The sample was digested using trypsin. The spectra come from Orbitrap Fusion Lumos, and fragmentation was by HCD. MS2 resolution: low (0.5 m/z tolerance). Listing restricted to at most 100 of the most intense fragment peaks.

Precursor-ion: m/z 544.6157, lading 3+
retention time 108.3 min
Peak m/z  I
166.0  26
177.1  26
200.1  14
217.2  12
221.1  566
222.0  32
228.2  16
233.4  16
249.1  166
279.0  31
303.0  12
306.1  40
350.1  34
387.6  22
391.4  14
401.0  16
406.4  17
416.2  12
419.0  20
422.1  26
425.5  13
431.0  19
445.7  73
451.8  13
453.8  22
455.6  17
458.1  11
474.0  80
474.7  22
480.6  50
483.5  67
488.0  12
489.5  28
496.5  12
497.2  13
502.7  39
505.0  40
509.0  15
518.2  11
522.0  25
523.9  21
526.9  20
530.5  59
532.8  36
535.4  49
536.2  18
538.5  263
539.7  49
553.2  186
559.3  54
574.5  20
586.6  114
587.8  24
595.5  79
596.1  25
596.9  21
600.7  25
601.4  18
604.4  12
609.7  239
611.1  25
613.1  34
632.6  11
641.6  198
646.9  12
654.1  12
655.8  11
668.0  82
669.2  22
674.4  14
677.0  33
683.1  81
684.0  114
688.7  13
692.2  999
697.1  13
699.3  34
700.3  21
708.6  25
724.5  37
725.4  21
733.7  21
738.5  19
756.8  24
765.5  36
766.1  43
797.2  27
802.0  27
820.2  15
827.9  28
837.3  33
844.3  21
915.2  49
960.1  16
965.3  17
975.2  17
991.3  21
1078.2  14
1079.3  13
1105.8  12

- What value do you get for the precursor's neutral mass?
  A neutral mass of 1630.825 Da follows from (m/z − 1.00728) × 3.

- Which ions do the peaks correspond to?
  y1 = 166.0 | a2 = 221.1 | b2 = 249.1 | y2 = 279.0 | b3 = 350.1 | y11^2+ = 641.6 | y12^2+ = 692.2 | y13^2+ = 766.1

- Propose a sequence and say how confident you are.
  TFTGFLQHLGHNLF
Match confidence: confident

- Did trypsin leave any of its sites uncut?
  There are none.

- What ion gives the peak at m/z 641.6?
  The ion y11^2+ gives the peak at m/z 641.6; it corresponds to the last 11 residues (GFLQHLGHNLF), charge 2+.